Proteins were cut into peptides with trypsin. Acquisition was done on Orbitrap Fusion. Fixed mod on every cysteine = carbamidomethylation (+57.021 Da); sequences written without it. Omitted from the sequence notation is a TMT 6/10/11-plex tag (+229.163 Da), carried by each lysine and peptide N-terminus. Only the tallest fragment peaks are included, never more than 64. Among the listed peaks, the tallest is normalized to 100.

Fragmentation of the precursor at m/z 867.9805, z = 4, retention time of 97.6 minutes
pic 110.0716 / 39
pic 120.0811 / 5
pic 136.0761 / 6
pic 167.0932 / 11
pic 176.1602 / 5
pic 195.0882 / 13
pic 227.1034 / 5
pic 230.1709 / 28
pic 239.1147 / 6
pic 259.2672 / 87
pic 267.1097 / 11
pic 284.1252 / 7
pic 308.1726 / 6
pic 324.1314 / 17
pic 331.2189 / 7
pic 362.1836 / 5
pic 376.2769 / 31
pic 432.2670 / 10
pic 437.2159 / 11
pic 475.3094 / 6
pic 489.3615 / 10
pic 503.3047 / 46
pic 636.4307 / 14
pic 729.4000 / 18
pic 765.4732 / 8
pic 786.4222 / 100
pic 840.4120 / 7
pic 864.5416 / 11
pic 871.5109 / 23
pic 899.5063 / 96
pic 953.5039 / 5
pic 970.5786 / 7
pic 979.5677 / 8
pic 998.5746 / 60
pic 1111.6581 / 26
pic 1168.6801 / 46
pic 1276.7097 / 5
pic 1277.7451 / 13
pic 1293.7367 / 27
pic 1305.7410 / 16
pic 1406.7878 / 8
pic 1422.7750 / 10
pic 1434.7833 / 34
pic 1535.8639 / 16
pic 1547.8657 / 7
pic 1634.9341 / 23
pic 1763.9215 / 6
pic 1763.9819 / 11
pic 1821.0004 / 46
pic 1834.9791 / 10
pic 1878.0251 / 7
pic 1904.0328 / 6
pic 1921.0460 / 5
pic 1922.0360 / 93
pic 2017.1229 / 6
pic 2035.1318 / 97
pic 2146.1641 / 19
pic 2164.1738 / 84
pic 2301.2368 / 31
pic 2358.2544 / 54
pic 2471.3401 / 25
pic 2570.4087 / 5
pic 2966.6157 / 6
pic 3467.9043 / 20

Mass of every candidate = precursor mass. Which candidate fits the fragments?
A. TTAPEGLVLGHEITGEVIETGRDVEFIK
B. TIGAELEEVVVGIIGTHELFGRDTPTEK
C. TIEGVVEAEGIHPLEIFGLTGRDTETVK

It's A: TTAPEGLVLGHEITGEVIETGRDVEFIK.

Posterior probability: 99%
Annotation:
  110.07 Imm-H
  120.08 Imm-F
  167.09 internal GH-CO
  195.09 internal GH
  227.10 internal PE
  230.17 whole tag
  239.11 internal HE-CO
  267.11 internal HE
  284.13 internal PEG
  308.17 internal LGH
  324.13 internal GHE
  331.22 b1
  376.28 y1
  432.27 b2
  437.22 internal LGHE
  475.31 a3
  489.36 y2
  503.30 b3
  636.43 y3
  729.40 b5
  765.47 y4
  786.42 b6
  864.54 y5
  871.51 a7
  899.51 b7
  970.58 a8
  979.57 y6
  998.57 b8
  1111.66 b9
  1168.68 b10
  1276.71 y9-NH3
  1277.75 a11
  1293.74 y9
  1305.74 b11
  1406.79 a12
  1422.78 y10
  1434.78 b12
  1535.86 y11
  1547.87 b13
  1634.93 y12
  1763.98 y13
  1821.00 y14
  1834.98 b16
  1904.03 y15-H2O
  1922.04 y15
  2017.12 y16-H2O
  2035.13 y16
  2146.16 y17-H2O
  2164.17 y17
  2301.24 y18
  2358.25 y19
  2471.34 y20
  2570.41 y21
  2966.62 y25